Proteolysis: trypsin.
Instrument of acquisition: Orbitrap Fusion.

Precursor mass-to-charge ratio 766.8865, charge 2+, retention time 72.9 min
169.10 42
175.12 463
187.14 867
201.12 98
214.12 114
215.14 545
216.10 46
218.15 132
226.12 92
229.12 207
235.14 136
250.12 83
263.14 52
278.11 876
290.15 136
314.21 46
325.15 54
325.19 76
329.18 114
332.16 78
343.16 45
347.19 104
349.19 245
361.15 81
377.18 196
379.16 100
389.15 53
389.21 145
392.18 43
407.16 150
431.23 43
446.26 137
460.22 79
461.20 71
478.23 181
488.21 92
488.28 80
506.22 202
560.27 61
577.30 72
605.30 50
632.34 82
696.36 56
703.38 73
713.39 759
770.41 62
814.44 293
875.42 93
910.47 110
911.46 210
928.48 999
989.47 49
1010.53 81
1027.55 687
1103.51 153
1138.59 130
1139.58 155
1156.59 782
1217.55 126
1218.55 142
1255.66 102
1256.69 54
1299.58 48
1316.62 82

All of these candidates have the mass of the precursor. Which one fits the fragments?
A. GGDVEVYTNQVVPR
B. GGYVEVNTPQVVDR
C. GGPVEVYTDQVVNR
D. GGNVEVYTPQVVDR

It's B: GGYVEVNTPQVVDR.

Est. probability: 99%
Identified fragments:
175.12: y1
290.15: y2
389.21: y3
488.28: y4
713.39: y6
814.44: y7
928.48: y8
1027.55: y9
1156.59: y10
1255.66: y11
278.11: b3
377.18: b4
506.22: b5
605.30: b6
696.36: y6-NH3
910.47: y8-H2O
911.46: y8-NH3
1010.53: y9-NH3
1138.59: y10-H2O
1139.58: y10-NH3
488.21: b5-H2O
250.12: a3
349.19: a4
478.23: a5
577.30: a6
201.12: int. VE-CO
214.12: int. VN
216.10: int. NT
226.12: int. PQ
229.12: int. VE
235.14: int. YV-CO
263.14: int. YV
325.19: int. PQV
392.18: int. YVE